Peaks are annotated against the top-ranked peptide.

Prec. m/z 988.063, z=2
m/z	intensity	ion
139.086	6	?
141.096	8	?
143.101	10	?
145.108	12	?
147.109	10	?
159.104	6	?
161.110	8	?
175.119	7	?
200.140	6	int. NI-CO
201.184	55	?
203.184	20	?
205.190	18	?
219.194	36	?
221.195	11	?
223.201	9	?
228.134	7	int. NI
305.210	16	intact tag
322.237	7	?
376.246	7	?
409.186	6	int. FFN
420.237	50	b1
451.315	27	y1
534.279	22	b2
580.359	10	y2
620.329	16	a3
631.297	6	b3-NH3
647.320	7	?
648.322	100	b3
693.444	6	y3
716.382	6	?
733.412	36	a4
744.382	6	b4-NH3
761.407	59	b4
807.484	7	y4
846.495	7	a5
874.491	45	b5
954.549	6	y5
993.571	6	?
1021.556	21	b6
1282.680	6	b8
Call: [iTRAQ8plex]-DNNILFFNLEK[iTRAQ8plex] (secure)
Elemental formula: C77[13C]14H143N21[15N]2O25; Theoretical neutral mass: 1974.1036 Da; Explained intensity: 65%; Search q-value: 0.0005; Protein: NADH dehydrogenase subunit 11 (nad11-b, F1DGQ3); Protein positions: 433-443; Precursor neutral mass: 1974.111 Da; Order not fixed by the main ion series: none

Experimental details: Sampled organism(s): Phaeodactylum tricornutum. Sample conditions: material: cells. The proteins underwent trypsin digestion. Spectra were acquired on LTQ Orbitrap Velos.